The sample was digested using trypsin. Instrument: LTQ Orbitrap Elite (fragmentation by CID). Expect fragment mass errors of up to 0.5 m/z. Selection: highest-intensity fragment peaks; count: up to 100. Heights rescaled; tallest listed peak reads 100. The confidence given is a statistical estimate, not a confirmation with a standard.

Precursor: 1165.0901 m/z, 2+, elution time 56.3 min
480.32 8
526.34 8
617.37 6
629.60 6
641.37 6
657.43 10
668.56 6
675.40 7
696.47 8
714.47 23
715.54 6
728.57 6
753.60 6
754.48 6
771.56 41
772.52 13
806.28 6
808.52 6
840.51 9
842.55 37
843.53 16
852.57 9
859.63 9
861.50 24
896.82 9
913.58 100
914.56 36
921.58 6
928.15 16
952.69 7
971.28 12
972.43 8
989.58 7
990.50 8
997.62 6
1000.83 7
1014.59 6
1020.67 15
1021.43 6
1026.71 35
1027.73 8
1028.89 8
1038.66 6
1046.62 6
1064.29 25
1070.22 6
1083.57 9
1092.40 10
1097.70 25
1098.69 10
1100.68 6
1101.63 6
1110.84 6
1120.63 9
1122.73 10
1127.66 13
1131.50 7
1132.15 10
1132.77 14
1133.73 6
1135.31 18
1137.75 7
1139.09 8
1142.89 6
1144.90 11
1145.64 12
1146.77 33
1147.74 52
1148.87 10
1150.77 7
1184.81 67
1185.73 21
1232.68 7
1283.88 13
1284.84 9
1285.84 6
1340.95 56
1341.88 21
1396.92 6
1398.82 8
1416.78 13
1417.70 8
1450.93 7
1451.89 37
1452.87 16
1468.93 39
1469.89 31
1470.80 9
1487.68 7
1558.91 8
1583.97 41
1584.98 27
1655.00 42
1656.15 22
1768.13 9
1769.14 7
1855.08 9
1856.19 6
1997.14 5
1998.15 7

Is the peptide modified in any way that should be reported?
Modifications to report: none.

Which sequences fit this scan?
AMSGQSLADQGVSAIAAGPHFSVK, 99%

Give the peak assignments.
y(4)	480.32
y(5)	617.37
y(6)	714.47
y(7)	771.56
y(8)	842.55
y(9)	913.58
y(10)	1026.71
y(11)	1097.70
y(12)	1184.81
y(13)	1283.88
y(14)	1340.95
y(15)	1468.93
y(16)	1583.97
y(17)	1655.00
y(18)	1768.13
y(19)	1855.08
y(19)^2	928.15
y(21)^2	1020.67
y(22)^2	1064.29
b(7)	675.40
b(9)	861.50
b(10)	989.58
b(11)	1046.62
b(12)	1145.64
b(13)	1232.68
b(15)	1416.78
b(17)	1558.91
b(21)	1997.14
b(23)^2	1092.40
y(6)-H2O	696.47
y(7)-H2O	753.60
y(15)-H2O	1450.93
y(15)-NH3	1451.89
b(7)-H2O	657.43
b(8)-H2O	728.57
b(12)-H2O	1127.66
b(15)-H2O	1398.82
y(6) isotope	715.54
y(7) isotope	772.52
y(9) isotope	914.56
y(10) isotope	1027.73
y(11) isotope	1098.69
y(12) isotope	1185.73
y(13) isotope	1284.84
y(14) isotope	1341.88
b(15) isotope	1417.70
y(15)-NH3 isotope	1452.87
y(15) isotope	1469.89
y(16) isotope	1584.98
y(17) isotope	1656.15
y(18) isotope	1769.14
y(19) isotope	1856.19
b(21) isotope	1998.15

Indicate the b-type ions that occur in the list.
b7, b9, b10, b11, b12, b13, b15, b17, b21 and b23.